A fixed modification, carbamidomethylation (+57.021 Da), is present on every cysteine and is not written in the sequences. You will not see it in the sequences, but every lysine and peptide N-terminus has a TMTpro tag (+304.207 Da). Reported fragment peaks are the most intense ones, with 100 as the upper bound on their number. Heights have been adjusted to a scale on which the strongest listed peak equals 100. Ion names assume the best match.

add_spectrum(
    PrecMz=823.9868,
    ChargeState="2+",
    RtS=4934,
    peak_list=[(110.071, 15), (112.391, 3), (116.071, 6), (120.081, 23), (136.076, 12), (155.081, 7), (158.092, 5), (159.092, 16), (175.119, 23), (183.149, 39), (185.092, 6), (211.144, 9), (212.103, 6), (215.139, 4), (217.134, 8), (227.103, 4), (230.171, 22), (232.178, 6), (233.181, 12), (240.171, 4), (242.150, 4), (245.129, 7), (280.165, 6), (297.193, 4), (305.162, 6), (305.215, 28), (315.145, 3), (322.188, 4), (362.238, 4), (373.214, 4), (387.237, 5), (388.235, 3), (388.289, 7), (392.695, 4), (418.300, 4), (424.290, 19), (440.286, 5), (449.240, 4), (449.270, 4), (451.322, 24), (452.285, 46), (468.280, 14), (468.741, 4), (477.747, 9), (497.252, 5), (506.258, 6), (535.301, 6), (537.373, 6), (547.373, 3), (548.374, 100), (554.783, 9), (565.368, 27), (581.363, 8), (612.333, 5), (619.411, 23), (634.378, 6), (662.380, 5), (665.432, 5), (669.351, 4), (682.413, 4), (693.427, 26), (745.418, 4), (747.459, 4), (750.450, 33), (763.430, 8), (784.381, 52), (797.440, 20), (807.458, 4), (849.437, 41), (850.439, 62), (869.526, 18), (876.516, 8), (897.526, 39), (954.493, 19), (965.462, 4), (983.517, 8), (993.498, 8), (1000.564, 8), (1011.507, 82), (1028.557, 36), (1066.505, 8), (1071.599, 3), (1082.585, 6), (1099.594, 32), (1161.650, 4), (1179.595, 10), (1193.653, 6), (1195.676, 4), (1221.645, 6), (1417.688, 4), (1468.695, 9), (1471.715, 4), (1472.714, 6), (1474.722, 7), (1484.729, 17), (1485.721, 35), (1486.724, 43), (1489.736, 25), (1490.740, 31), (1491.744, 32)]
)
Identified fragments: 451.322 y1; 548.374 y2; 619.411 y3; 1195.676 y8; 452.285 b1; 565.368 b2; 693.427 b3; 750.450 b4; 897.526 b5; 1028.557 b6; 1099.594 b7; 424.290 a1; 537.373 a2; 665.432 a3; 869.526 a5; 1000.564 a6; 1071.599 a7; 120.081 F immonium; 305.215 whole tag
Top hit: FLQGFMAPK - 99%
Modified residues: only the fixed ones
Calculated monoisotopic mass: 1645.9511 Da
Explained intensity: 35%
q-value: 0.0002
Protein: Tyrosine-protein kinase BAZ1B (BAZ1B, Q9UIG0)
Location: 1108-1116
Organism: Homo sapiens
Stretches of unproven order: none
Likely co-fragmented peptide: YITDWQNVFR/2 at m/z 823.44, with 175.119 y1; 322.188 y2; 535.301 y4; 581.363 b2; 682.413 b3; 797.440 b4; 849.437 y6; 983.517 b5

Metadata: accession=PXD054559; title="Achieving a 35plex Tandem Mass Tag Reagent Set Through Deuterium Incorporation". Species of origin: Homo sapiens. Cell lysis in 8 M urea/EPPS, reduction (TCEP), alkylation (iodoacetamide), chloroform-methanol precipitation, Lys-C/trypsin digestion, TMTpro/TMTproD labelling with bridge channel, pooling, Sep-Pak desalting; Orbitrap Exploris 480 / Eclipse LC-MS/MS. The sample: material: cells. The peptides result from digestion with trypsin. Fragmentation used: HCD.